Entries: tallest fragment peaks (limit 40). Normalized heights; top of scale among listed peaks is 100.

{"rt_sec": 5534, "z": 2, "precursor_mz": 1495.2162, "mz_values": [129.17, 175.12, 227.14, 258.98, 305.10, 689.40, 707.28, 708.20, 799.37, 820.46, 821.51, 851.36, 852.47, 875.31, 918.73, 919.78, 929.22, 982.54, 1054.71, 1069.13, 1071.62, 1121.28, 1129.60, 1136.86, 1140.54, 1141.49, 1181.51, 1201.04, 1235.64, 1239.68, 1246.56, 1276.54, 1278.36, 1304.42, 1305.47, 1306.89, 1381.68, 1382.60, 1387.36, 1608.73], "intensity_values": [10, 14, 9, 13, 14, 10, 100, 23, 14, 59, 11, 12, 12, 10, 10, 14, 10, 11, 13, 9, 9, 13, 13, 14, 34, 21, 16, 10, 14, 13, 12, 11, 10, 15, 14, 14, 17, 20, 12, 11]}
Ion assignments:
707.28: y7
820.46: y8
1235.64: y12
1608.73: y15
1181.51: b11
1381.68: b13
689.40: y7-H2O
1276.54: b12-H2O
175.12: y1 or a2
708.20: y7 M+1
821.51: y8 M+1
Peptide call: SDNFNTGNMTVLSPYLNTTVLPSSSSSR
Reliability: fairly high
Mods: none
Precursor error: +1.5 ppm
Explained intensity: 43%
Cleavages seen: 5 of 27
Protein's organism: Mus musculus
Measured neutral mass: 2988.418 Da
Stretches of unproven order: S1-V11, L12-S13, P14-L16, N17-V20, P22-R28

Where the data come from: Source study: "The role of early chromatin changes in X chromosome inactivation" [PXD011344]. Material from Mus musculus was analysed. Recorded for this sample: strain: TX1072 female embryonic stem cell line or derived clone; material: embryonic stem cell nuclear extract; extract: anti-FLAG immunoprecipitation, on-bead digest. For digestion, trypsin was used. Mass spectrometer: Orbitrap Fusion. Fragmentation method: HCD. Expect fragment mass errors of up to 0.5 m/z.